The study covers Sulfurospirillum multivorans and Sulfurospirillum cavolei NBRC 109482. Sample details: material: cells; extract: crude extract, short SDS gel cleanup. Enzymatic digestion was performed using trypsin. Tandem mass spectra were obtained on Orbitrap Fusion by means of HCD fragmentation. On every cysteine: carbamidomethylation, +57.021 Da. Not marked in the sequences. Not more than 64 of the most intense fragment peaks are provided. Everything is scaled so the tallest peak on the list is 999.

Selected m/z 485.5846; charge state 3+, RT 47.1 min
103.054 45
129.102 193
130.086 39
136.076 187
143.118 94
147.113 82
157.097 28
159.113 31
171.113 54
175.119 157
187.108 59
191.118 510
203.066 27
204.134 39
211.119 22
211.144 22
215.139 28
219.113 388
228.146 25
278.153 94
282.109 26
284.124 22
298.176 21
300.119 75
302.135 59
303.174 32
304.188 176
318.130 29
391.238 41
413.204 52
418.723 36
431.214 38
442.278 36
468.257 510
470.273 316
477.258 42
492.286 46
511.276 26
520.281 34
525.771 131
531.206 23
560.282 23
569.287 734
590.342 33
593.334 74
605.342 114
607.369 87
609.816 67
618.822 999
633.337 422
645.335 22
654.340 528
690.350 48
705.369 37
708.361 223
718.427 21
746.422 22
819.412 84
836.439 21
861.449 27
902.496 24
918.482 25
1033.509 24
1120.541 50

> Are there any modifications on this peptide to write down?
No, none.

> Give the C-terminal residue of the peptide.
Arginine, written R.

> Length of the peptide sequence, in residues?
A total of 12 residues.

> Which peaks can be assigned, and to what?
{"175.119": "y_1 +R", "607.369": "y_4 +LYR", "304.188": "y_4(2+)", "836.439": "y_6 +ND", "418.723": "y_6(2+)", "468.257": "y_7(2+) +V", "525.771": "y_8(2+) +D", "569.287": "y_9(2+) +S", "618.822": "y_10(2+) +V", "654.340": "y_11(2+) +A", "219.113": "b_2 +FA", "477.258": "y_3-17", "590.342": "y_4-17", "705.369": "y_5-17", "819.412": "y_6-17", "918.482": "y_7-17", "1033.509": "y_8-17", "1120.541": "y_9-17", "560.282": "y_9-18(2+)", "609.816": "y_10-18(2+)", "645.335": "y_11-18(2+)", "191.118": "a_2", "143.118": "internal AV-28", "159.113": "internal VS-28", "171.113": "internal AV", "187.108": "internal VS", "203.066": "internal SD", "284.124": "internal VSD-18", "302.135": "internal VSD", "136.076": "imm. Y"}

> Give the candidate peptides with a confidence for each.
{"FAVSDVNDLYRR": "firm"}

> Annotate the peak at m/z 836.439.
What appears at m/z 836.439 is y_6, namely the last 6 residues (NDLYRR), charge 1+.

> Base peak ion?
m/z 618.822 represents y_10(2+), namely the last 10 residues (VSDVNDLYRR), charge 2+.

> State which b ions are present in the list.
b2.

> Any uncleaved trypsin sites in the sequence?
1 skipped, after R11.